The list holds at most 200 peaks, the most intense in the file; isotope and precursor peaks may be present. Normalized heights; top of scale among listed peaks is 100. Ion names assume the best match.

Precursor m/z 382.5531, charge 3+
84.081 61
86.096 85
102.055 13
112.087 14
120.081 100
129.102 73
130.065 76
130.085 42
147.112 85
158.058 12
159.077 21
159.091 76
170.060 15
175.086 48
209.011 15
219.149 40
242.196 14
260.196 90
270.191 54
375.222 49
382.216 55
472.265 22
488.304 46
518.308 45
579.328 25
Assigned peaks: 147.112: y1 | 260.196: y2 | 375.222: y3 | 488.304: y4 | 129.102: y1-H2O | 130.085: y1-NH3 | 84.081: immonium K-NH3 | 86.096: immonium L/I
Candidate sequences:
- TTNLDIIDLK - 90%
Mods: none
Molecular formula: C50H88N12O18
Calculated monoisotopic mass: 1144.6340 Da
Intensity explained: 45%
Backbone bonds with an ion: 4 of 9
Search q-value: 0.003
Cleavage: one end was not made by the enzyme
Residues the ladder does not order: T1-I6

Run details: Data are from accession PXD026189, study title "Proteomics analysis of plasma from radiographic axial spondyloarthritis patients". Material from Homo sapiens was analysed. The sample: material: depleted plasma; treatment: adalimumab; clinical group: axial spondyloarthritis, non-responder. The digestion used trypsin. Spectra were acquired on Q Exactive HF.